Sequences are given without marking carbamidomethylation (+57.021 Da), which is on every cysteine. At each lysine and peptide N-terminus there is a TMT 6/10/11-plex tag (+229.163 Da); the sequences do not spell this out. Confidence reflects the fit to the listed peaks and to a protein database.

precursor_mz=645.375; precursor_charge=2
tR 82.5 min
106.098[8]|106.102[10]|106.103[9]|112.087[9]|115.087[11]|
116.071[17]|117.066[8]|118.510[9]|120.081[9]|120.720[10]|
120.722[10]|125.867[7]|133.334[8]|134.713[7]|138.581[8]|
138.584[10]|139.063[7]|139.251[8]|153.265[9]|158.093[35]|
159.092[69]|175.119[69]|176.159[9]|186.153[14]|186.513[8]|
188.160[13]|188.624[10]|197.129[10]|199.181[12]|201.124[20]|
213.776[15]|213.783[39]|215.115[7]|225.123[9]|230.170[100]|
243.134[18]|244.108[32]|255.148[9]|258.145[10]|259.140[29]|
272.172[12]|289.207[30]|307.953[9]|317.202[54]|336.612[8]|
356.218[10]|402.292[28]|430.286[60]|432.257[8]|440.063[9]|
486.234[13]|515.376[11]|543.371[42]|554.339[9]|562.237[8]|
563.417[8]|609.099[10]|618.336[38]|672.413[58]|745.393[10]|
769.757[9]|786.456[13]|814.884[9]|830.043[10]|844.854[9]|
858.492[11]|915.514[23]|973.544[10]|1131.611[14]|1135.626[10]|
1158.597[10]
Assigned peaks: y1 +R 175.119, y4 +GVT 432.257, y5 +W 618.336, y8 +LLE 973.544, b1 +S 317.202, b2 +L 430.286, b3 +L 543.371, b4 +E 672.413, b5 +W 858.492, b6 +G 915.514, y1-NH3 158.093, y2-NH3 259.140, a1 289.207, a2 402.292, a3 515.376, internal-VT 201.124, internal-LE-H2O 225.123, internal-LE 243.134, internal-WG 244.108, internal-GVT 258.145, internal-LLE 356.218, internal-LEWG 486.234, imm. R-NH3 112.087, imm. W 159.092, intact tag 230.170
Peptide call: SLLEWGVTR
P(correct): 0.99
Theoretical neutral mass: 1288.7342 Da
Bond coverage: 7 of 8
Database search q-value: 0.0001
From protein: Lysine-specific demethylase 5 (Kdm5, Q9VMJ7)
Protein positions: 806-814
Precursor neutral mass: 1288.735 Da

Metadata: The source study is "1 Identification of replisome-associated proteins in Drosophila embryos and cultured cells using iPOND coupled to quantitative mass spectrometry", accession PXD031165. The sample comes from Drosophila melanogaster. The sample: material: whole embryos; time: 3-5 h after egg laying (post-MZT); extract: iPOND streptavidin pull-down of EdU-labelled nascent chromatin; multiplexed conditions: EdU pulse and thymidine chase replicates. For digestion, trypsin was used. Peptide fragmentation: HCD.